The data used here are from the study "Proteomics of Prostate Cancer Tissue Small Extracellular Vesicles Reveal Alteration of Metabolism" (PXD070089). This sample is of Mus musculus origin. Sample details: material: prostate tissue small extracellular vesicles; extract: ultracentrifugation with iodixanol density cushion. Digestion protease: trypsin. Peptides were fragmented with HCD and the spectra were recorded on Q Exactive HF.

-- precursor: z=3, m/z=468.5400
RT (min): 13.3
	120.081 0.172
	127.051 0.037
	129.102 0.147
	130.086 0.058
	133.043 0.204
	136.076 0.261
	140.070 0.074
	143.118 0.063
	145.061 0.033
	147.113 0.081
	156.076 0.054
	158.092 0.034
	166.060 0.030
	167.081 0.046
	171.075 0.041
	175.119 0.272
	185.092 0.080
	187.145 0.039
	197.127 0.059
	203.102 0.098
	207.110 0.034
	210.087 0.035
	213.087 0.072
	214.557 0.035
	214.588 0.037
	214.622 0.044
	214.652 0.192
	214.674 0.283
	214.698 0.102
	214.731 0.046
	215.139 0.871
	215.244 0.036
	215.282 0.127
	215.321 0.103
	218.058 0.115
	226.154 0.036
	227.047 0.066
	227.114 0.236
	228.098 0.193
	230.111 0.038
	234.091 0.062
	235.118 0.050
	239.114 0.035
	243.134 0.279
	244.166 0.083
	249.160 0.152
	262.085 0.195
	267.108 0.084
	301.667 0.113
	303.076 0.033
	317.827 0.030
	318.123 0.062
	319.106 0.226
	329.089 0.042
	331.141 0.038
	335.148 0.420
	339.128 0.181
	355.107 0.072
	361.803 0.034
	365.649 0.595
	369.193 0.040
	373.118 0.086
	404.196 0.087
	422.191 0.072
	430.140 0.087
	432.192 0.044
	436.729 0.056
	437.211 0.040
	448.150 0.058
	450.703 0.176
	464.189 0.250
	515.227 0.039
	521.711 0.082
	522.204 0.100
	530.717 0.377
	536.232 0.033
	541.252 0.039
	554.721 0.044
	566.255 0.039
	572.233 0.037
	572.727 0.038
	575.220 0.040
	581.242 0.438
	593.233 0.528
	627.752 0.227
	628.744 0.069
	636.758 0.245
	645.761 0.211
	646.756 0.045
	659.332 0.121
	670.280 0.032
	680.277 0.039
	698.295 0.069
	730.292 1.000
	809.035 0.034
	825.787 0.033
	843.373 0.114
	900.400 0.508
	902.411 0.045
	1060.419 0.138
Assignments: 175.119 is y(1) | 335.148 is y(2) | 464.189 is y(3) | 593.233 is y(4) | 730.292 is y(5) | 365.649 is y(5)^2 | 843.373 is y(6) | 422.191 is y(6)^2 | 900.400 is y(7) | 450.703 is y(7)^2 | 1060.419 is y(8) | 530.717 is y(8)^2 | 581.242 is y(9)^2 | 645.761 is y(10)^2 | 243.134 is b(2) | 158.092 is y(1)-NH3 | 318.123 is y(2)-NH3 | 575.220 is y(4)-H2O | 521.711 is y(8)-H2O^2 | 522.204 is y(8)-NH3^2 | 572.233 is y(9)-H2O^2 | 572.727 is y(9)-NH3^2 | 636.758 is y(10)-H2O^2 | 215.139 is a(2) | 218.058 is internal C[+57.0215]G | 234.091 is internal TC[+57.0215]-CO | 239.114 is internal HE-CO | 262.085 is internal TC[+57.0215] | 267.108 is internal HE | 319.106 is internal TC[+57.0215]G | 331.141 is internal C[+57.0215]GI | 432.192 is internal TC[+57.0215]GI | 437.211 is internal GIHE | 448.150 is internal ETC[+57.0215]G | 133.043 is imm. C(cam)
Candidate: IETC[+57.0215]GIHEEC[+57.0215]R (firm, 99%)
Modified residues: carbamidomethylation on C4 and carbamidomethylation on C10; Formula: C55H90N18O21S2; Calculated mass: 1402.5969 Da; Mass error: +0.9 ppm; Bonds covered: 10 of 10; Protein match: Mucin-2 (Fcgbpl1, E9PVG8); Position in protein: 2006-2016; Measured neutral mass: 1402.598 Da